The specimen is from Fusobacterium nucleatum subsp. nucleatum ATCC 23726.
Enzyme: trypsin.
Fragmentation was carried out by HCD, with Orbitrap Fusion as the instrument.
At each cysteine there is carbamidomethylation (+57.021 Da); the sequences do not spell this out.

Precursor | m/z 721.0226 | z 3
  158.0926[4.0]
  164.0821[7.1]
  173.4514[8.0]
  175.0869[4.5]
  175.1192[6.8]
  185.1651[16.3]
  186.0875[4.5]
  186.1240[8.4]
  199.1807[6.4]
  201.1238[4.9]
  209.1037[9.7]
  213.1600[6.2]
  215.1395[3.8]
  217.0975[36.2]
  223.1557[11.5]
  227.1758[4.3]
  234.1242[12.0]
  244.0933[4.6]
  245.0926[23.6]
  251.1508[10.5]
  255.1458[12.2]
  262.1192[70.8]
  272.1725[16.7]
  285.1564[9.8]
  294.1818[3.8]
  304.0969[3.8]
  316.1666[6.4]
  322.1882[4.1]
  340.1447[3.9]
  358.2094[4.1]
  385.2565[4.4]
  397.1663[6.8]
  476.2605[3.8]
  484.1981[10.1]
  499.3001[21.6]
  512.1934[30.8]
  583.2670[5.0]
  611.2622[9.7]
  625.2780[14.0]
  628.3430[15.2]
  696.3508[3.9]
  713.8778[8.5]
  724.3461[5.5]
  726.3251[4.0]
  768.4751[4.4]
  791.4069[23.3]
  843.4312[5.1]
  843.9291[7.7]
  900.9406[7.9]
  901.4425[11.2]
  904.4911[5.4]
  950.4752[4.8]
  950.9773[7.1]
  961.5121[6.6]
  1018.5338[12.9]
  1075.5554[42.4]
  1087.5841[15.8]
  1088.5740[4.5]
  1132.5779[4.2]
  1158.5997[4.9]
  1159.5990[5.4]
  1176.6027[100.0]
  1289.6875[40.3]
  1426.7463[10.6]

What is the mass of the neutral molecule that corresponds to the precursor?
From (m/z − 1.00728) × 3 we get 2160.046 Da.

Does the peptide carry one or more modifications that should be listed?
Yes. What should be reported: deamidation on N4.

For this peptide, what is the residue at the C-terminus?
R = arginine.

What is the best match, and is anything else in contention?
1) FNVN(+0.98)GMAHITGGGLYENLPR, 95%

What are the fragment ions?
158.0926 is y1-NH3; 175.1192 is y1; 209.1037 is internal AH; 215.1395 is internal IT; 223.1557 is internal HI-CO; 234.1242 is a2; 244.0933 is internal EN; 245.0926 is b2-NH3; 251.1508 is internal HI; 255.1458 is y2-NH3; 262.1192 is b2; 272.1725 is y2; 285.1564 is internal GGGL; 304.0969 is internal N(+0.98)GM; 322.1882 is internal AHI; 340.1447 is internal MAH; 385.2565 is y3; 397.1663 is internal GMAH; 499.3001 is y4; 628.3430 is y5; 713.8778 is y13++; 791.4069 is y6; 843.4312 is y16++; 843.9291 is y16++ isotope; 900.9406 is y17++; 901.4425 is y17++ isotope; 904.4911 is y7; 950.4752 is y18++; 950.9773 is y18++ isotope; 961.5121 is y8; 1018.5338 is y9; 1075.5554 is y10; 1158.5997 is y11-H2O; 1159.5990 is y11-H2O isotope; 1176.6027 is y11; 1289.6875 is y12; 1426.7463 is y13

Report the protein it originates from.
Phosphoribosylformylglycinamidine cyclo-ligase (purM, D5RA28), residues 236 to 255.

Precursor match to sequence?
Since the calculated m/z is 721.0214, the error works out to +1.7 ppm.